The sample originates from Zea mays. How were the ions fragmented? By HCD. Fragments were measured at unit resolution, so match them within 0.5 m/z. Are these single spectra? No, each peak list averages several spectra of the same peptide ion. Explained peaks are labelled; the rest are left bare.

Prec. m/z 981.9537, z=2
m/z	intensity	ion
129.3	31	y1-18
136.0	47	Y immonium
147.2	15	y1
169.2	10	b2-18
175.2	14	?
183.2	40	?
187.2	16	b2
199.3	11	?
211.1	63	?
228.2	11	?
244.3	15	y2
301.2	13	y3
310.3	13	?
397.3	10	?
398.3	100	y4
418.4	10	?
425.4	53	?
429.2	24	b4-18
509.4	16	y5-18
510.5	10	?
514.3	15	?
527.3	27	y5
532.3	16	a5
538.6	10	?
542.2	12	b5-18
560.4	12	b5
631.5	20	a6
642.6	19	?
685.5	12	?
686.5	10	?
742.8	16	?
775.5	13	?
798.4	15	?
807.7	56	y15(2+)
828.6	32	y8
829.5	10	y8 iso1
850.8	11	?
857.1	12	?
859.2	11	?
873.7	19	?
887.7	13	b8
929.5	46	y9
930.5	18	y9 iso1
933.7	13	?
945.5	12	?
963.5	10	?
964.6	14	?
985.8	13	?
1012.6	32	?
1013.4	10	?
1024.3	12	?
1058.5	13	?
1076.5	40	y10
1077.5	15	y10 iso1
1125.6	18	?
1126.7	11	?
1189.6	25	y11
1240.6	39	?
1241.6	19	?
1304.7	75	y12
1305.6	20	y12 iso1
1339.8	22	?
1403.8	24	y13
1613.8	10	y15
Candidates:
  EGYPLVDIM(ox)TGEDEPGPK, high
Mods: oxidation on M9 | Formula: C85H131N19O32S | Intensity explained: 54% | Order not shown by the fragments: E1-G2, P4-L5, G11-D13